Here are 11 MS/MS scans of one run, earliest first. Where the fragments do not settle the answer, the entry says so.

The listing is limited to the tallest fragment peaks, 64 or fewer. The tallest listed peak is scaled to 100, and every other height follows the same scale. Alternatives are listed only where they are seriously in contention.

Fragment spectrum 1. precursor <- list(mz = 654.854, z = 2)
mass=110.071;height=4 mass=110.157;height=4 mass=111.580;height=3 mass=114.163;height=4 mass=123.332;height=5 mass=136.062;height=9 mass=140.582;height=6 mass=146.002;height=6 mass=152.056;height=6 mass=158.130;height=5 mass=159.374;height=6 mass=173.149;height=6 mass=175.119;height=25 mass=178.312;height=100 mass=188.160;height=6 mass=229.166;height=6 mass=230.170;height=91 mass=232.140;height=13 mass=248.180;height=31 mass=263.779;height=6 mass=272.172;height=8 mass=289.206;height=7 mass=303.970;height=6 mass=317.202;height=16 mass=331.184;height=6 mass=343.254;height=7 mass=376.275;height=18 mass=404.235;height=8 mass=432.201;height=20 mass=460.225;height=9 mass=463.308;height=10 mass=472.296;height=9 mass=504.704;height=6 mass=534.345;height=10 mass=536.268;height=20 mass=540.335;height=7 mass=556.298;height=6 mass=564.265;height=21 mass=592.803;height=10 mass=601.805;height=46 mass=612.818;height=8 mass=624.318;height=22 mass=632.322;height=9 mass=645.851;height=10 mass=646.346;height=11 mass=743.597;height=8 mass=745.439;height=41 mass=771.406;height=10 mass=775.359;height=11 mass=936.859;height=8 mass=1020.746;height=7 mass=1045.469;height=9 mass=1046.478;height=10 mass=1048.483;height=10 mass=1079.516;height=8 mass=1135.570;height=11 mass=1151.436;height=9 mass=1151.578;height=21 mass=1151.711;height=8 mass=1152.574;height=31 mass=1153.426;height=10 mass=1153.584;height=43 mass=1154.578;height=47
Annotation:
376.275	y1 +K(tmt)
463.308	y2 +S
534.345	y3 +A
745.439	y5 +PN
317.202	b1 +(tmt)-S
404.235	b2 +S
564.265	b3 +C(cam)
775.359	b5 +PN
289.206	a1
536.268	a3
645.851	precursor-H2O^2+
230.170	tag ion
Sequences that fit: {"(tmt)-SSC(cam)PNASK(tmt)": "80%"}

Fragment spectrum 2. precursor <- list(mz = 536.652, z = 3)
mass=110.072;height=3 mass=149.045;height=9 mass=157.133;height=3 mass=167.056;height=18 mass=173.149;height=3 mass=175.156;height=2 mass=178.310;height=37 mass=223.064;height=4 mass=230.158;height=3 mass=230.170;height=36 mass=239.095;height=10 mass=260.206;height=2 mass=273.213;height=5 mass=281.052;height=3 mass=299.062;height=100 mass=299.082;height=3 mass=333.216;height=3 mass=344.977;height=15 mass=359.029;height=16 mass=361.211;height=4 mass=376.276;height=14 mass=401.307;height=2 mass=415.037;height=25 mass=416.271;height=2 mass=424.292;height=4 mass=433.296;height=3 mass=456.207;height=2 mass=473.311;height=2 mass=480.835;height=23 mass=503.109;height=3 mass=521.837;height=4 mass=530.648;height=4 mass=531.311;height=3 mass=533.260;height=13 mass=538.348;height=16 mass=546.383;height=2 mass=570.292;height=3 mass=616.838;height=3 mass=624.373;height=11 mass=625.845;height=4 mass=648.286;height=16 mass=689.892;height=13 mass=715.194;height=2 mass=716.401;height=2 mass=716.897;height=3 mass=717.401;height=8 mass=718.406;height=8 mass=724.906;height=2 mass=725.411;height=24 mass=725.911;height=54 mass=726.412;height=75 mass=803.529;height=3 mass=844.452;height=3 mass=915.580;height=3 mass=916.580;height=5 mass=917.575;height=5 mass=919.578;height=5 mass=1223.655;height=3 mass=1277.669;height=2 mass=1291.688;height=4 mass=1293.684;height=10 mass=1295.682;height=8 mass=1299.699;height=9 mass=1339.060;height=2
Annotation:
376.276	y1 +K(tmt)
424.292	y3^2+ +NK(tmt)
480.835	y4^2+ +I
538.348	y5^2+ +D
624.373	y7^2+ +GD
361.211	b1 +(tmt)-M
533.260	b3 +GD
648.286	b4 +D
616.838	b7^2+ +INK(tmt)
333.216	a1
530.648	precursor-H2O^3+
230.170	tag ion
Sequences that fit: {"(tmt)-MGDDINK(tmt)K(tmt)": "75%"}

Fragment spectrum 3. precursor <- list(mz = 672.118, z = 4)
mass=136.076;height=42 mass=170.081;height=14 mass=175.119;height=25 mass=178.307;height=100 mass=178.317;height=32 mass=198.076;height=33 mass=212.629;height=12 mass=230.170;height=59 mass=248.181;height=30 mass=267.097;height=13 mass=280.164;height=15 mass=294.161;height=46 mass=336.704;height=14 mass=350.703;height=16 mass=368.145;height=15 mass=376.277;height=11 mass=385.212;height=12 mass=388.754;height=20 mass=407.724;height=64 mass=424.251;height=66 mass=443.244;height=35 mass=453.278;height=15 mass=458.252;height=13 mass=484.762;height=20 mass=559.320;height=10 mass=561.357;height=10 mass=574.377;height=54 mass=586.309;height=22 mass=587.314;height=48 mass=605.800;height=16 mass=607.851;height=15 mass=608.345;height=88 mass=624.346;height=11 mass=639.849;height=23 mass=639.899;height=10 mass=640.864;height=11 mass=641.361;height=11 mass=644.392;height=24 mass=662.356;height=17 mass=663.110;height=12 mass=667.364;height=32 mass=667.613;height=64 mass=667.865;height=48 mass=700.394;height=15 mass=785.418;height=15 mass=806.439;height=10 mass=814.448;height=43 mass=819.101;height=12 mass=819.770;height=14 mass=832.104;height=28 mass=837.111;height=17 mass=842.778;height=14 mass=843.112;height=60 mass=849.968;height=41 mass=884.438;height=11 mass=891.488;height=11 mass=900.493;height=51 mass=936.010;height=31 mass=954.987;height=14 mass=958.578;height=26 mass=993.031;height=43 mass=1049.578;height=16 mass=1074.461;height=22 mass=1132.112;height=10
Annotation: none made
Sequences that fit: unknown

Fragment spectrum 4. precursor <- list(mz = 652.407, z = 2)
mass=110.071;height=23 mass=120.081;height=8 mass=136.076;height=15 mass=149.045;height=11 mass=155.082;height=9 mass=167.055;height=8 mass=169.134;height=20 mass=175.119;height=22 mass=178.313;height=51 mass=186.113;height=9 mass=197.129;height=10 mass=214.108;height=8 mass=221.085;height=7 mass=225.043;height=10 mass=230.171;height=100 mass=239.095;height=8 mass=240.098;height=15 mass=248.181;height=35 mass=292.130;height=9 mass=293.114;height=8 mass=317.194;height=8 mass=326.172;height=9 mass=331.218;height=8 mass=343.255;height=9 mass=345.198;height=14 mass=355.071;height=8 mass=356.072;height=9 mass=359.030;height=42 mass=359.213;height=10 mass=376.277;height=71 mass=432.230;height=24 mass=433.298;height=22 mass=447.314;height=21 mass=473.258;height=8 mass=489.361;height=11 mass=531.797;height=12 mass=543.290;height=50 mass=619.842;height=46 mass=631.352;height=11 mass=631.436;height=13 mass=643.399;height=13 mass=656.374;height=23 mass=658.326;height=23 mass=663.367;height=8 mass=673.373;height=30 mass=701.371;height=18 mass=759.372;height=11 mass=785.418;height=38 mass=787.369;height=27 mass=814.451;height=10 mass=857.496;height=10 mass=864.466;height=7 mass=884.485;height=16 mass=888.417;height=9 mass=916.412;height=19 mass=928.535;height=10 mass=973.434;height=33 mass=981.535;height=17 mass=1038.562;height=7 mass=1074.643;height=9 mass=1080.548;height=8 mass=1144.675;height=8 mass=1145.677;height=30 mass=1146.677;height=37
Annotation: none made
Sequences that fit: no reliable match

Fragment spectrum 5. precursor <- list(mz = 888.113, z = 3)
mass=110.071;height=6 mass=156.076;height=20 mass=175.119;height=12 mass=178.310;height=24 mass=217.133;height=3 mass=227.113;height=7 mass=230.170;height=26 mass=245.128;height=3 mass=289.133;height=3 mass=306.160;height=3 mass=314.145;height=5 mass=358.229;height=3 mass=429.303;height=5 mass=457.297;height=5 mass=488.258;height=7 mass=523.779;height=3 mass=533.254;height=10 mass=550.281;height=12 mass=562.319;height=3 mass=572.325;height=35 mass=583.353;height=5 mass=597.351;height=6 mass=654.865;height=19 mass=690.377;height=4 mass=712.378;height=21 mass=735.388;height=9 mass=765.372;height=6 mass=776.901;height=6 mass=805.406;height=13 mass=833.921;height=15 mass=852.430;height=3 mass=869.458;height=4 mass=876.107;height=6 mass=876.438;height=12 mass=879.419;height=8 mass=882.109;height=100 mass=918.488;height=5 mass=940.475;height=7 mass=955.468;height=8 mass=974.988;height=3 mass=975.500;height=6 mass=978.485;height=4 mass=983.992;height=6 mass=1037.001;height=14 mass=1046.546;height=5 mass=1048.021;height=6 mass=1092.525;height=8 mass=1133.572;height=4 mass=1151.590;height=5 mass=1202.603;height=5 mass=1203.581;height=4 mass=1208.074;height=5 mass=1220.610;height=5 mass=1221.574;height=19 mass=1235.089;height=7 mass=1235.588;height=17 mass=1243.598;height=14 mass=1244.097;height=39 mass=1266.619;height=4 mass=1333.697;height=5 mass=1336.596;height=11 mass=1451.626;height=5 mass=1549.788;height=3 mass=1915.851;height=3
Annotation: none made
Sequences that fit: unknown

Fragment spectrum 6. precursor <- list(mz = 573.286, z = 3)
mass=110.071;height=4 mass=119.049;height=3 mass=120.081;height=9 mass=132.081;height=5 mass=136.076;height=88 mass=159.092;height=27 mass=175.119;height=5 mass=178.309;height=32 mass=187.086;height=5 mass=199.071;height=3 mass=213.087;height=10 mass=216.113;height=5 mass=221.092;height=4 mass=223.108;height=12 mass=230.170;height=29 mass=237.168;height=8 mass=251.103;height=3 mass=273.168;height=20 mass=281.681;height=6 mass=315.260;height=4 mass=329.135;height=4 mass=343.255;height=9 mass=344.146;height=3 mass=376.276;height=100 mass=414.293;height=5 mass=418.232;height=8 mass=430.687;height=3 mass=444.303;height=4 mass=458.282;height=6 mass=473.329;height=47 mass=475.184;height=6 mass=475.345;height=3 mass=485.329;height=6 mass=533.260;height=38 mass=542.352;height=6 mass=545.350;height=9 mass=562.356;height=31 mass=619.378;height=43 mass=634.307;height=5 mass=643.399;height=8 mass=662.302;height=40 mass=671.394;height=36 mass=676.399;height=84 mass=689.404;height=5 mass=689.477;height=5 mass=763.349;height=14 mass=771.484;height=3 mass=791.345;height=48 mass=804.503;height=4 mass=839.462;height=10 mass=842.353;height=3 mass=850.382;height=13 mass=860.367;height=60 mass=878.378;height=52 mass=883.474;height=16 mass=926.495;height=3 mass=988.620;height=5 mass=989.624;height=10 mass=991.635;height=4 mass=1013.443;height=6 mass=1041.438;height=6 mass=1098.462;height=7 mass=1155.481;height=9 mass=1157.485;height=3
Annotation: none made
Sequences that fit: none found
Part of the spectrum fits: (tmt)-GMDEESYGGWK(tmt), 3+, precursor 572.95. Ions: y1 376.276, b2 418.232, b3 533.260, y2 562.356, y3 619.378, b4 662.302, y4 676.399, b5 791.345, y5 839.462, b6 878.378, y6 926.495, b7 1041.438, b8 1098.462, b9 1155.481

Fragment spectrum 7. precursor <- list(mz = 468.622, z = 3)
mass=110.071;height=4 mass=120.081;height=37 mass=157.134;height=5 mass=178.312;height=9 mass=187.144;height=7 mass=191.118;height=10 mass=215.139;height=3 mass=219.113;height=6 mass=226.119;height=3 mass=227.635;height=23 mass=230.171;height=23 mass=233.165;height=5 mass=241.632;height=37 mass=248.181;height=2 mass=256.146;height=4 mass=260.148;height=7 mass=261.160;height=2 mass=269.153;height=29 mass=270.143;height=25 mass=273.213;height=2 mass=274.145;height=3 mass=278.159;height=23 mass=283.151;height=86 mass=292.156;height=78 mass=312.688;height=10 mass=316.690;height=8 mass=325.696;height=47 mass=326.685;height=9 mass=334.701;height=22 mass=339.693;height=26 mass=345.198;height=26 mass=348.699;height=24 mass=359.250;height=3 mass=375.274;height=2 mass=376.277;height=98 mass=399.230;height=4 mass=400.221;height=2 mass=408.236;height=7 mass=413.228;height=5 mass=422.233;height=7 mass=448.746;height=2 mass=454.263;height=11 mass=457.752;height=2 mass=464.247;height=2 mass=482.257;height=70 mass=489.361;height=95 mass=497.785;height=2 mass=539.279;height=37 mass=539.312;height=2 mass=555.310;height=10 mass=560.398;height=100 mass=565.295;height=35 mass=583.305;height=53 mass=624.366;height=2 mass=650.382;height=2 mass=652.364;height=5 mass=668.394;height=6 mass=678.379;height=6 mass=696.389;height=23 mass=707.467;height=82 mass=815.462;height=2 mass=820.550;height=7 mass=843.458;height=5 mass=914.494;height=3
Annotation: none made
Sequences that fit: unknown
Part of the spectrum fits: (tmt)-DHTLFALK(tmt), 3+, precursor 468.29. Ions: y1 376.277, b2 482.257, y2 489.361, y3 560.398, b3 583.305, b4 696.389, y4 707.467, y5 820.550, b5 843.458, b6 914.494

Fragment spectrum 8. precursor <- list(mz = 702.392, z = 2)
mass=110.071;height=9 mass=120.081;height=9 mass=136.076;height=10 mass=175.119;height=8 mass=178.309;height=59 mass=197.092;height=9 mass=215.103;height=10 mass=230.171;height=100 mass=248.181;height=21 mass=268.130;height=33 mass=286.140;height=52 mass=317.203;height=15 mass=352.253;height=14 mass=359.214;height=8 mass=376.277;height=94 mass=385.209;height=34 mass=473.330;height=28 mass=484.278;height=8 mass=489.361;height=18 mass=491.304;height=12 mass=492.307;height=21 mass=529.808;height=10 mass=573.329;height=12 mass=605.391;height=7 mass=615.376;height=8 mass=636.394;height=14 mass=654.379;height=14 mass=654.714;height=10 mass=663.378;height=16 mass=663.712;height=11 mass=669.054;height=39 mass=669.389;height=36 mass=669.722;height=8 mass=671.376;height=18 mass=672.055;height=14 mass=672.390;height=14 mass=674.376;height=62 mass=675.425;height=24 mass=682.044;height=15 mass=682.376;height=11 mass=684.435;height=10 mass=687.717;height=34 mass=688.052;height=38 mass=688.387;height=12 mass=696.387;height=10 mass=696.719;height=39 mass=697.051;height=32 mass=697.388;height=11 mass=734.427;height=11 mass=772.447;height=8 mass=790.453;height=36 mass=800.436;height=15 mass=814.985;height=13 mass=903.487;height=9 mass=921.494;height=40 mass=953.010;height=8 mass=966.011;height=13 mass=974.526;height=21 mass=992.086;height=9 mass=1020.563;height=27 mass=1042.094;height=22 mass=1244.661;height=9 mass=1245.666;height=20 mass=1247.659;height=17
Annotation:
376.277	y1 +K(tmt)
489.361	y2 +L
675.425	y4 +GE
215.103	b2 +(ac)-AT
286.140	b3 +A
385.209	b4 +V
484.278	b5 +V
772.447	y5-NH3
903.487	y6-NH3
197.092	b2-H2O
268.130	b3-H2O
230.171	tag ion
Sequences that fit: {"(ac)-ATAVVMNGELK(tmt)": "85%"}

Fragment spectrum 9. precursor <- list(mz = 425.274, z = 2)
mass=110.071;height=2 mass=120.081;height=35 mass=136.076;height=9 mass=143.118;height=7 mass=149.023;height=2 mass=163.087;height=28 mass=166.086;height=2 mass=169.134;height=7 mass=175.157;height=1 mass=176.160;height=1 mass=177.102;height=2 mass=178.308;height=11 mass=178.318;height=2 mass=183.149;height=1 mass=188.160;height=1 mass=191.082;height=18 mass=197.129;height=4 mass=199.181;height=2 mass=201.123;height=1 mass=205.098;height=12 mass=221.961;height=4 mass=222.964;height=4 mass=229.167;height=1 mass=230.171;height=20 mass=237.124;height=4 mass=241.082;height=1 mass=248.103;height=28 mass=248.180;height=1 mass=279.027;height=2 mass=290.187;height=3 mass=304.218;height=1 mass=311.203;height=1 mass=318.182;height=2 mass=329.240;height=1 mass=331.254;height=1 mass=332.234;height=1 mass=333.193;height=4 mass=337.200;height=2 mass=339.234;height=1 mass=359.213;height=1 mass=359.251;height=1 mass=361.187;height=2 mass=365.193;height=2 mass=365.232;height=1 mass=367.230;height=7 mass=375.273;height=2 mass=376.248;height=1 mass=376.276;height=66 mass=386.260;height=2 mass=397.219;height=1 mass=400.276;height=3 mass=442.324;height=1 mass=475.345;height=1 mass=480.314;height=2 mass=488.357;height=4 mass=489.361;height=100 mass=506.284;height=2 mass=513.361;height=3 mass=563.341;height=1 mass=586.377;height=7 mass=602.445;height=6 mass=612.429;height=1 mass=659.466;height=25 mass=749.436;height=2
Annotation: none made
Sequences that fit: no confident match

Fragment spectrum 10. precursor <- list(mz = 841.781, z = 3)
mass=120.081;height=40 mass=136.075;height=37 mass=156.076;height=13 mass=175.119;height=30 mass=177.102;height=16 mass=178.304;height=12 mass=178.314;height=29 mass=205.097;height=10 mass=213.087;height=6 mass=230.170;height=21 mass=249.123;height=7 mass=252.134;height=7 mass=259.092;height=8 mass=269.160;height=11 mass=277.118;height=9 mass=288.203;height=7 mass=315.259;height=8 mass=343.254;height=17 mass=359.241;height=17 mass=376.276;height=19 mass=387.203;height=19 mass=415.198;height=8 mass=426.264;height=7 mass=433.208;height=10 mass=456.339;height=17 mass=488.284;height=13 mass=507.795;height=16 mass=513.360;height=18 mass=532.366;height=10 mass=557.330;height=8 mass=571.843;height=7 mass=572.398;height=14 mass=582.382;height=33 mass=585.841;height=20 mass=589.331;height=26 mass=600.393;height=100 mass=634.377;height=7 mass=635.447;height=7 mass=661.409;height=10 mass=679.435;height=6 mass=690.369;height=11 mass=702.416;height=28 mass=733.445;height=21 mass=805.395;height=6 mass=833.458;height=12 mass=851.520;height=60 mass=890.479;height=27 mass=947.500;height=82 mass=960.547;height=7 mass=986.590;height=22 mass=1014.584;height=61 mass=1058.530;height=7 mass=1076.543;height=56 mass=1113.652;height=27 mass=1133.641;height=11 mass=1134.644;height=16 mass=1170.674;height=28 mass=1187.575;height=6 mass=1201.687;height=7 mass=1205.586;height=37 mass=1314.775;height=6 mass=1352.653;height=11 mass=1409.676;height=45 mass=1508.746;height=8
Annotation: none made
Sequences that fit: unidentified
Part of the spectrum fits: (tmt)-LIGSPPGYVGFEEGGMLTEAIR, 3+, precursor 841.45. Ions: y1 175.119, y2 288.203, y3 359.241, b2 456.339, y4 488.284, b3 513.360, y5 589.331, b4 600.393, y6 702.416, y7 833.458, b7 851.520, y8 890.479, y9 947.500, b8 1014.584, y10 1076.543, b9 1113.652, b10 1170.674, y11 1205.586, y12 1352.653, y13 1409.676, y14 1508.746

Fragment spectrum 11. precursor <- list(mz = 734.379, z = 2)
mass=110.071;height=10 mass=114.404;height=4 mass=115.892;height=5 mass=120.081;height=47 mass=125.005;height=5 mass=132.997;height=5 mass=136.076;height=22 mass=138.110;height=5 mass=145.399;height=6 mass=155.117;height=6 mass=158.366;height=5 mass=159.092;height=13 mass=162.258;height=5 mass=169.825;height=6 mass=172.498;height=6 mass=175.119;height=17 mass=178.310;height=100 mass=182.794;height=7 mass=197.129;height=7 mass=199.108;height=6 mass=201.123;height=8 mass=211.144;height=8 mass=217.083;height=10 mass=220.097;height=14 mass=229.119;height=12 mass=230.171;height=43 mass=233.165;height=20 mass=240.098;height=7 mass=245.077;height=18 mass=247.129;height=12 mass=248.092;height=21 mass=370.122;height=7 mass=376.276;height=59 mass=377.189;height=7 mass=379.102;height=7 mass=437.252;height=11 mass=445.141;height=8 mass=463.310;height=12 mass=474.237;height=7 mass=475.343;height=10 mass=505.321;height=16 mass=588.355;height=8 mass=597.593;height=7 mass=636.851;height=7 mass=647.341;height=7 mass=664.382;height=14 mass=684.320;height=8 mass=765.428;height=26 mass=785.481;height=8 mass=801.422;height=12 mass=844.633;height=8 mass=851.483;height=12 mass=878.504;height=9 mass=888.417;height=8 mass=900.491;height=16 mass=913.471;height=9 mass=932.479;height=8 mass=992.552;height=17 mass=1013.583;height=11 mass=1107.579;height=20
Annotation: none made
Sequences that fit: unassigned

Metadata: The sample material stems from Arabidopsis thaliana. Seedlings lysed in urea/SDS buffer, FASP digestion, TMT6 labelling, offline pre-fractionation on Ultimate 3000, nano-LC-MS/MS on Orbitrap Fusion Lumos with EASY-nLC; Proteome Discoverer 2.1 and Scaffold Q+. The sample: strain: Col-4; material: seedlings; genotype: wild type; medium: half-strength Murashige and Skoog, 1% sucrose, agar; fraction: 5. The protease here was trypsin. Precursors were fragmented using HCD; instrument: Orbitrap Fusion Lumos.